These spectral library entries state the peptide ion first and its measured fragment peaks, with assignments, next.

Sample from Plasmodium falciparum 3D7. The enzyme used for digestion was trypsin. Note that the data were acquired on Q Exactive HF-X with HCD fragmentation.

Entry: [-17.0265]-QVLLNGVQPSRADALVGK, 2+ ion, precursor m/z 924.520
129.103 = 61 [y1-H2O]
130.087 = 19 [y1-NH3]
136.076 = 19
147.113 = 23 [y1]
185.165 = 35
186.124 = 20 [y2-H2O]
204.134 = 40 [y2]
213.160 = 41
214.401 = 56
217.083 = 19
221.129 = 100
249.123 = 54
300.155 = 13 [int DAL]
303.204 = 21 [y3]
324.192 = 16 [b3]
326.174 = 18
332.160 = 30
350.171 = 27
431.225 = 18
432.234 = 13
437.281 = 12 [b4]
512.271 = 23
554.285 = 16
608.338 = 24 [b6]
695.369 = 14
779.432 = 84
880.483 = 46
993.554 = 26
1013.578 = 29 [y10]
1014.552 = 12
1123.612 = 13 [y11-H2O]
1209.636 = 18
1224.672 = 47
1225.652 = 19
1361.700 = 17 [b13]
1371.727 = 16
1372.712 = 13
1432.766 = 13 [b14]
1545.832 = 22 [b15]
1644.891 = 26 [b16]
P(correct): 0.99

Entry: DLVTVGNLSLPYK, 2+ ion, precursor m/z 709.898
101.072 = 10
129.103 = 67 [y1-H2O]
130.066 = 13
136.076 = 100 [imm(Y)]
158.061 = 15
175.087 = 76
201.124 = 39 [a2]
226.119 = 13
229.119 = 39 [b2]
237.124 = 22
258.124 = 13
286.119 = 23
304.130 = 7
323.136 = 5
328.188 = 8 [b3]
341.147 = 8
394.126 = 6
401.141 = 7
407.230 = 31 [y3]
411.226 = 15 [b4-H2O]
429.240 = 6 [b4]
449.185 = 5
509.200 = 6
520.316 = 5 [y4]
554.232 = 6
564.210 = 13
566.207 = 5
581.245 = 6
679.238 = 22
750.273 = 14
822.367 = 5
833.312 = 12
851.324 = 11
871.359 = 6
891.503 = 19 [y8]
979.418 = 7
990.581 = 6 [y9]
1077.501 = 5
1089.461 = 5
1091.622 = 15 [y10]
P(correct): 0.99